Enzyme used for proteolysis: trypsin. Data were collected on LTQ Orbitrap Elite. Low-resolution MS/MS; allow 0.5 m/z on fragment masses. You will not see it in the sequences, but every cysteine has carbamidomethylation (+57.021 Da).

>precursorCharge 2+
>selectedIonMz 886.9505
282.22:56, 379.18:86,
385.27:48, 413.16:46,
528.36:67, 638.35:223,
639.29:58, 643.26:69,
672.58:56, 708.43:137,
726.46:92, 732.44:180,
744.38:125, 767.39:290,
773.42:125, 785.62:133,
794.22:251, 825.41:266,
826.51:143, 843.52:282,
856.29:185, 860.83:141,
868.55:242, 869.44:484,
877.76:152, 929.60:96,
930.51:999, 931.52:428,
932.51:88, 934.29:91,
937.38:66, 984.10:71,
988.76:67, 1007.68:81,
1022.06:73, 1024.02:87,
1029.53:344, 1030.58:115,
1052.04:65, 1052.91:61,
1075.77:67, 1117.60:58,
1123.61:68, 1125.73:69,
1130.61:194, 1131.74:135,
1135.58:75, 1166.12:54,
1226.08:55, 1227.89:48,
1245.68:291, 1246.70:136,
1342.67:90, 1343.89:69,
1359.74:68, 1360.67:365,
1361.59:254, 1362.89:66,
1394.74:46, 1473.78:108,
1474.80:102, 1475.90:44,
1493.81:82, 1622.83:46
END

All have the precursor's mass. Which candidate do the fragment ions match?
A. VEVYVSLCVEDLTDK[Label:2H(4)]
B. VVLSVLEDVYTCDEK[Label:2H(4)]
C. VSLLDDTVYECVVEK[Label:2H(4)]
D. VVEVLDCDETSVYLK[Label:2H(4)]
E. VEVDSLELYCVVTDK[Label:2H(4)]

Candidate C: VSLLDDTVYECVVEK[Label:2H(4)]. Tally of matched b and y ions: 1 for A, 4 for B, 19 for C, 3 for D and 3 for E.

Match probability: 99%
Annotated peaks: 930.51: y7; 931.52: y7 iso1; 1360.67: y11; 1029.53: y8; 1245.68: y10; 767.39: y6; 843.52: b8; 825.41: b8-H2O; 1361.59: y11 iso1; 794.22: y13++; 638.35: y5; 1130.61: y9; 877.76: precursor-H2O++; 826.51: b8-H2O iso1; 1246.70: y10 iso1; 1131.74: y9 iso1; 744.38: b7; 1030.58: y8 iso1; 1473.78: y12; 1474.80: y12 iso1; 726.46: b7-H2O; 1342.67: y11-H2O; 379.18: y3; 1493.81: b13; 1135.58: b10; 643.26: b6; 528.36: b5; 639.29: y5 iso1; 1117.60: b10-H2O; 282.22: b3-H2O; 385.27: a4; 1622.83: b14; 1394.74: b12